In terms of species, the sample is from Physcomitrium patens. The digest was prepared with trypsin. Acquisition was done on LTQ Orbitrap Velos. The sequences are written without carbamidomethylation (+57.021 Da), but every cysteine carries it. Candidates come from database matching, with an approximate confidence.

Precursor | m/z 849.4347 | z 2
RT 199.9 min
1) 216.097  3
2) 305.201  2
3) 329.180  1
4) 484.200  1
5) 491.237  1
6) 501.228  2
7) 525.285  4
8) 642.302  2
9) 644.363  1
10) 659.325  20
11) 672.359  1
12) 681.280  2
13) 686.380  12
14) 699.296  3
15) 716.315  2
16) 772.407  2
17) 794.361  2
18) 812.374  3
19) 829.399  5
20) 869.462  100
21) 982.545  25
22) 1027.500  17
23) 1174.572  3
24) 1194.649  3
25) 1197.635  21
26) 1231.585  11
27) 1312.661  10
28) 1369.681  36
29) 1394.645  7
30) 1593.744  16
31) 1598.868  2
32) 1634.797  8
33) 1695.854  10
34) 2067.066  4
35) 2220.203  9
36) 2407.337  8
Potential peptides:
* TNIGDSQLPLPAGVCR	confident
Molecular formula: C71H120N22O24S; Matched intensity: 66%; Bond coverage: 9 of 15; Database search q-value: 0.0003; Species: Physcomitrium patens
Annotation: b2 = 216.097, b3 = 329.180, b5-NH3 = 484.200, y4 = 491.237, b5 = 501.228, y6-NH3 = 642.302, y6 = 659.325, b7-NH3 = 699.296, b7 = 716.315, y7 = 772.407, b8-NH3 = 812.374, b8 = 829.399, y8 = 869.462, y9 = 982.545, y11 = 1197.635, y12 = 1312.661, y13 = 1369.681